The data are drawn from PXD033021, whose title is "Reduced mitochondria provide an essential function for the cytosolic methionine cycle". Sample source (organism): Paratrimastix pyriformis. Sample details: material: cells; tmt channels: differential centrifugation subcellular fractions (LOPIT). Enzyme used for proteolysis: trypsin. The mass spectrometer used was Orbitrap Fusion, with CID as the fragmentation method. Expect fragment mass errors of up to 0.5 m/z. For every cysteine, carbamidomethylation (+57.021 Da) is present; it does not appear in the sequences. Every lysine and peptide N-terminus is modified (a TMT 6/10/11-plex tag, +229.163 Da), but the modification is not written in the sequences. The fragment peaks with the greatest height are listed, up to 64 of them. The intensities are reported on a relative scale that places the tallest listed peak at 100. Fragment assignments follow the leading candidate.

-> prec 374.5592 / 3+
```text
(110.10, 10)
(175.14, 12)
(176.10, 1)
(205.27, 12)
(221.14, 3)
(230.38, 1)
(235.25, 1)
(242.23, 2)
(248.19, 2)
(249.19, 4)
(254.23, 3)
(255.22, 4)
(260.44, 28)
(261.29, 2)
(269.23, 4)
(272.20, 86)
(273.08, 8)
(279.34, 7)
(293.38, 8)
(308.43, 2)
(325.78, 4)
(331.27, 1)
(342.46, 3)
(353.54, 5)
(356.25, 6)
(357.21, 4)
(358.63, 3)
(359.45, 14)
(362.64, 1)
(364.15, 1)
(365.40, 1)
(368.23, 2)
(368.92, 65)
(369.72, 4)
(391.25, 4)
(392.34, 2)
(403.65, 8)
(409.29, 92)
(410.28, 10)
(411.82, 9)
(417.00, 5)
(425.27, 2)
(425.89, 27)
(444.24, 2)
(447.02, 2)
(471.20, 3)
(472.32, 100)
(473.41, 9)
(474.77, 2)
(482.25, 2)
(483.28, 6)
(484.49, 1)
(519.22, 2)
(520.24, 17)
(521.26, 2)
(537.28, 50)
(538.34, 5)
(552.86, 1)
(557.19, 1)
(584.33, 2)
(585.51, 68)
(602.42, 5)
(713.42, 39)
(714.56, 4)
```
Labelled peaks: imm. H = 110.10, y1 = 175.14, y3++ = 205.27, y2-H2O = 254.23, y4++ = 269.23, y2 = 272.20, y5++ = 325.78, p-H2O+++ = 368.92, y3-H2O = 391.25, y3 = 409.29, y3 isotope = 410.28, b5++ = 425.89, a2 = 444.24, b2 = 472.32, b2 isotope = 473.41, y4-NH3 = 520.24, y4-NH3 isotope = 521.26, y4 = 537.28, y4 isotope = 538.34, b3 = 585.51, b4 = 713.42, b4 isotope = 714.56
Possible sequences:
#1 ELIQHPR (0.99)
Modified residues: only the fixed ones | Precursor error: +0.2 ppm | Matched intensity: 78% | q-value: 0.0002 | Taxon: Paratrimastix pyriformis | Precursor neutral mass: 1120.656 Da